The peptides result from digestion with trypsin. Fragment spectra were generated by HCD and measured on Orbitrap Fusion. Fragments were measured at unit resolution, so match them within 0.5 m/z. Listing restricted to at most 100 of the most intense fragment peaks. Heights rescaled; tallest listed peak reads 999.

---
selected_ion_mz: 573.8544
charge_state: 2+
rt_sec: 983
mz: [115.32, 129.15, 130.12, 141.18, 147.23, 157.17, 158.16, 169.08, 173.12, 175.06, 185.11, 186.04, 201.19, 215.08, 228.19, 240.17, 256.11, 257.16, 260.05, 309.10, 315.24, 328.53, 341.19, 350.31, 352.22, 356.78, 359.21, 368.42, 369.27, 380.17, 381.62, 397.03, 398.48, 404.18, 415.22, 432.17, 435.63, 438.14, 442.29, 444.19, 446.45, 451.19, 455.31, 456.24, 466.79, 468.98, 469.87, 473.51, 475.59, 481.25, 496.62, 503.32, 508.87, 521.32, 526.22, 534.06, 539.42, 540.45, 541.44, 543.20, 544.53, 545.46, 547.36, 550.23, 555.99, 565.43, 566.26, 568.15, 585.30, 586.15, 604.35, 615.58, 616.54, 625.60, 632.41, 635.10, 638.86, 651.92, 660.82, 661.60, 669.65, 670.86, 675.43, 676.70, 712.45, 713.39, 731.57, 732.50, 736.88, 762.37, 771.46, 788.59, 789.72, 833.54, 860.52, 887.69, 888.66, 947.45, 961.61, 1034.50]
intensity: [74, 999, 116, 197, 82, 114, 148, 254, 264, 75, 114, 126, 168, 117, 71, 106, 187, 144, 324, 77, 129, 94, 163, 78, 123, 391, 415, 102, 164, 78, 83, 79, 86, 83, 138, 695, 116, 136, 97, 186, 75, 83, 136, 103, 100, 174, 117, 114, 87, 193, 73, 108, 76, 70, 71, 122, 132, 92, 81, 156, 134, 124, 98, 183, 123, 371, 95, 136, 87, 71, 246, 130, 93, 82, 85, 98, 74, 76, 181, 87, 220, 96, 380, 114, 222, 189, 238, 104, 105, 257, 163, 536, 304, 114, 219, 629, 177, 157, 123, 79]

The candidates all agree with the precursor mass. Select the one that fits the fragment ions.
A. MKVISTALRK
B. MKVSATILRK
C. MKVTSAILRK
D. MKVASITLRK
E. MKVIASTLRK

Which one? E, MKVIASTLRK.

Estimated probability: 99%
Peak annotations: 129.15: y1-H2O, 147.23: y1, 260.05: b2, 341.19: b3-H2O, 359.21: b3, 455.31: b4-NH3, 526.22: b5-NH3, 543.20: b5, 604.35: y5, 675.43: y6, 731.57: b7, 732.50: b7+i, 788.59: y7, 789.72: y7+i, 887.69: y8, 888.66: y8+i